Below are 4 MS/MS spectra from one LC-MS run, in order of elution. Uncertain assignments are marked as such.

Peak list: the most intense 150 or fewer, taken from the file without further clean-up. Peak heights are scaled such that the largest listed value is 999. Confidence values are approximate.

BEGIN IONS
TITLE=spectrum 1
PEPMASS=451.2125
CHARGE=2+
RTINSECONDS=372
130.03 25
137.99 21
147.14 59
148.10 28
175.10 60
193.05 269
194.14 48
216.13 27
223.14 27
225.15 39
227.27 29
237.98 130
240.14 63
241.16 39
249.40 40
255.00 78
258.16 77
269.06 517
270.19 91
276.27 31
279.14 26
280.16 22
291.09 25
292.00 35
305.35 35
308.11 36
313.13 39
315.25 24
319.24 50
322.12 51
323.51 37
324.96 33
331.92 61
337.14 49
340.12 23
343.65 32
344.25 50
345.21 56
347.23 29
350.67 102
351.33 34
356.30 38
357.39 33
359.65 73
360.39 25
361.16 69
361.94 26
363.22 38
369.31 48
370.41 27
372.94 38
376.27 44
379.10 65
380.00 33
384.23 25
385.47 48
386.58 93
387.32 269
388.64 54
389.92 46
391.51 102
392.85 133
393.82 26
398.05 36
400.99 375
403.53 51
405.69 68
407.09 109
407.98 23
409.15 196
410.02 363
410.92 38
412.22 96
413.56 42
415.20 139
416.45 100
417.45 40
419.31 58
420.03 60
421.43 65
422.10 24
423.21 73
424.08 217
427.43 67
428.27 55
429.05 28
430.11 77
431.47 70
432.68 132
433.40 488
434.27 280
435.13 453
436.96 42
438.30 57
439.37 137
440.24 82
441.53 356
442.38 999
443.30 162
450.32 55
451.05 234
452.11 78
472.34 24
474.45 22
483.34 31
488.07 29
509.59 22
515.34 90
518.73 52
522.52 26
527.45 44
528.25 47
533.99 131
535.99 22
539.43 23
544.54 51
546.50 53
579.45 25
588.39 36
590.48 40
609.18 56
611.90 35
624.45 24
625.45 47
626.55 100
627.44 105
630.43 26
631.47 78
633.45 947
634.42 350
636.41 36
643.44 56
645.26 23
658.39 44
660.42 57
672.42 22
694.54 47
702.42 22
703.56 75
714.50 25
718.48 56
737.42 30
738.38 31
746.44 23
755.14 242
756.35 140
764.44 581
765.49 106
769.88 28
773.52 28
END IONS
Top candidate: HMSGNVEK (0.80)
Peak labels: y(1) at 147.14, b(2) at 269.06, precursor-H2O²⁺ at 442.38, y(6) at 633.45, y(6)+i at 634.42, b(7) at 755.14, y(7) at 764.44, y(7)+i at 765.49

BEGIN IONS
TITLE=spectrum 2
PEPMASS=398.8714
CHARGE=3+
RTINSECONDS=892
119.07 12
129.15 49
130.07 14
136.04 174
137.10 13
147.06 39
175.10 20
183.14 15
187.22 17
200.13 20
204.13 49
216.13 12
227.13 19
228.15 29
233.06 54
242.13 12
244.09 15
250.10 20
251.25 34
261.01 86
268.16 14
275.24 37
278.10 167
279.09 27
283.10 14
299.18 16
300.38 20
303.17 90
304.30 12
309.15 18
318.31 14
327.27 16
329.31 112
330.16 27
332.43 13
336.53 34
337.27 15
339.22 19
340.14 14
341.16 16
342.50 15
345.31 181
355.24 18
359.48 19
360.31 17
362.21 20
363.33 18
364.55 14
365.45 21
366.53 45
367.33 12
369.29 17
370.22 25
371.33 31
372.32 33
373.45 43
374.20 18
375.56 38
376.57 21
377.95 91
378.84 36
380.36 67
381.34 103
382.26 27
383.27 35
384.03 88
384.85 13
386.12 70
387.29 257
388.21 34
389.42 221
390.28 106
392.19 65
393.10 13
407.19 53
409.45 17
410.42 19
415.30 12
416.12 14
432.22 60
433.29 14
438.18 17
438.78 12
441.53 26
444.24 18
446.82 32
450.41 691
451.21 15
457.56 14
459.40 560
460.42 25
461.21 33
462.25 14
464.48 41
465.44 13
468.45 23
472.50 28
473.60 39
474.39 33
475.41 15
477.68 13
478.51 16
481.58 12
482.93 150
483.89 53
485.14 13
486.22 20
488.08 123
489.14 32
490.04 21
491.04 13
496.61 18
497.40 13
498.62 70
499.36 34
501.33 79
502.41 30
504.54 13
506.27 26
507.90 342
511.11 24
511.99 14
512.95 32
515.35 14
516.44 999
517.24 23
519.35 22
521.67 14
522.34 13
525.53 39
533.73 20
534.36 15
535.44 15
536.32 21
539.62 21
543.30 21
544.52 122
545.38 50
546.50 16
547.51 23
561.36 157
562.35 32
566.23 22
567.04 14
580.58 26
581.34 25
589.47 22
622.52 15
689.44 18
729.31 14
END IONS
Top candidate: YNEVKEEVGK (0.99)
Formula: C52H83N13O19
Intensity explained: 44%
Peak labels: imm(Y) at 136.04, y(1) at 147.06, y(2) at 204.13, b(2)-NH3 at 261.01, b(2) at 278.10, y(3) at 303.17, y(6)²⁺ at 345.31, b(3) at 407.19, y(4) at 432.22, y(4)+i at 433.29, y(8)-H2O²⁺ at 450.41, y(8)²⁺ at 459.40, b(4)-H2O or b(8)-NH3²⁺ at 488.08, b(4) at 506.27, y(9)²⁺ at 516.44, y(5) at 561.36, y(5)+i at 562.35

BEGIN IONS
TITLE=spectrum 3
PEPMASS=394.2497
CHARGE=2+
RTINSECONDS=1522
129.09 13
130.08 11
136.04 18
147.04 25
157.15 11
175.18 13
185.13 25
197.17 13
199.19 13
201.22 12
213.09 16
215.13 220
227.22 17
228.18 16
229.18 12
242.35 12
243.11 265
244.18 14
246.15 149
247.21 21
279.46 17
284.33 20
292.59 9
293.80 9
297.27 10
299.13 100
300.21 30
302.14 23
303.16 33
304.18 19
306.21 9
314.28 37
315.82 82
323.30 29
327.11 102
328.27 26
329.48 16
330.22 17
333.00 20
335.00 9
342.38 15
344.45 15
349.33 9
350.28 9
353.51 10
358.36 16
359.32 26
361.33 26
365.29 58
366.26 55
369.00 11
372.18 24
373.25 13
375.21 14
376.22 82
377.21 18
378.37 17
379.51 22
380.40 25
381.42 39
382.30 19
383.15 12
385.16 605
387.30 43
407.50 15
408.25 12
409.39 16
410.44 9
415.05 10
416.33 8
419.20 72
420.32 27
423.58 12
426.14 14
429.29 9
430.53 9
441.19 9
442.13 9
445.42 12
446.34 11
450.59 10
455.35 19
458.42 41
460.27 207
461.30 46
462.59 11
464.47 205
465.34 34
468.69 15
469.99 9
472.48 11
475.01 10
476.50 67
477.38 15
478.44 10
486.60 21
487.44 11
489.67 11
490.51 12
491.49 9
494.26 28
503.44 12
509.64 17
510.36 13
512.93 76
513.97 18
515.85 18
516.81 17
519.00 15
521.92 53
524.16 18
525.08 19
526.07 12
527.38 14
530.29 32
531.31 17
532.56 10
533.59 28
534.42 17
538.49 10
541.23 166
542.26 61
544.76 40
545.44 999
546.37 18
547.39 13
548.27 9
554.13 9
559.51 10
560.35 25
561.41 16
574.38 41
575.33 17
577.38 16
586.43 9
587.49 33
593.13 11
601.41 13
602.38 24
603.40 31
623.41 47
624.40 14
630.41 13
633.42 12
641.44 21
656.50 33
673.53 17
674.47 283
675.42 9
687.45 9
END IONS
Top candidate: IESVLVK (0.90)
Formula: C36H66N8O11
Intensity explained: 45%
Peak labels: y(1) at 147.04, a(2) at 215.13, b(2) at 243.11, y(2) at 246.15, a(3) at 302.14, y(3) at 359.32, precursor-H2O²⁺ at 385.16, y(4) at 458.42, y(5) at 545.44, y(5)+i at 546.37, b(6)-H2O at 623.41, b(6)-H2O+i at 624.40, b(6) at 641.44, y(6)-H2O at 656.50, y(6) at 674.47, y(6)+i at 675.42

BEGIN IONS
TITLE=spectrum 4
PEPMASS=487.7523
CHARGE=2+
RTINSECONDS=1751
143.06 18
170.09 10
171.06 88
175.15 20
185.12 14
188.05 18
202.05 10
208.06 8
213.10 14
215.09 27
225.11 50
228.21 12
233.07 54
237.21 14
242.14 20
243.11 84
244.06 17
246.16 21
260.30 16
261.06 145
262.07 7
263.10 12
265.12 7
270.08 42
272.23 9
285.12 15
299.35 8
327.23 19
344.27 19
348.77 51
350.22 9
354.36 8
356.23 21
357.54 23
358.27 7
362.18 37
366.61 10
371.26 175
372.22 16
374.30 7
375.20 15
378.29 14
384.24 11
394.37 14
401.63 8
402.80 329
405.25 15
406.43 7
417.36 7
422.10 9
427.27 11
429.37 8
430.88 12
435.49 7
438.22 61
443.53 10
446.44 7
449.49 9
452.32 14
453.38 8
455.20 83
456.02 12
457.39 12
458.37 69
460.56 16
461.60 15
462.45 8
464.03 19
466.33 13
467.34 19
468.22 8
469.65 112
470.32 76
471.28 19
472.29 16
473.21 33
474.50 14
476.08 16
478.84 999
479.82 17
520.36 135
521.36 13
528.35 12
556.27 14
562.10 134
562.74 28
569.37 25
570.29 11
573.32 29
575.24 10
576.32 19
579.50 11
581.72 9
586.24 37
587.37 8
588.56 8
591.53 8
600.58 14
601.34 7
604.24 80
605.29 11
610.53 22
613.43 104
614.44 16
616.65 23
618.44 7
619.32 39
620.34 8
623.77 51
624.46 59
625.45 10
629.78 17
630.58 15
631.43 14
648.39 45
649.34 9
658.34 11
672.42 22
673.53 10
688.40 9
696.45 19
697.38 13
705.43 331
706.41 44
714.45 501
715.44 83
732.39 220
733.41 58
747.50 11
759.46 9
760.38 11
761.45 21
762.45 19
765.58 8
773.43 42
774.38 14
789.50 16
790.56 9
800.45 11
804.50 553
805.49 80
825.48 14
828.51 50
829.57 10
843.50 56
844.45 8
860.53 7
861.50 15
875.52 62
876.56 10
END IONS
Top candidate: not identified

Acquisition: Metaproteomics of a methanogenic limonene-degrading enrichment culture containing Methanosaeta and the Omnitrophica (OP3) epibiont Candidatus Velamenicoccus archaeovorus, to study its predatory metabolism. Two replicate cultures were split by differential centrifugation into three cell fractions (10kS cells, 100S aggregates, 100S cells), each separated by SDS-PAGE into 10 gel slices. Sample details: run type: fraction series; organism: Methanosaeta and Candidatus Velamenicoccus archaeovorus (enrichment culture); material: cells; medium: methanogenic medium with limonene as carbon source; fraction: gel slice 10. Peptides were produced with trypsin as the protease. Note that the data were acquired on LTQ Orbitrap Velos with CID fragmentation. The fragment scans are low resolution (about ±0.5 m/z).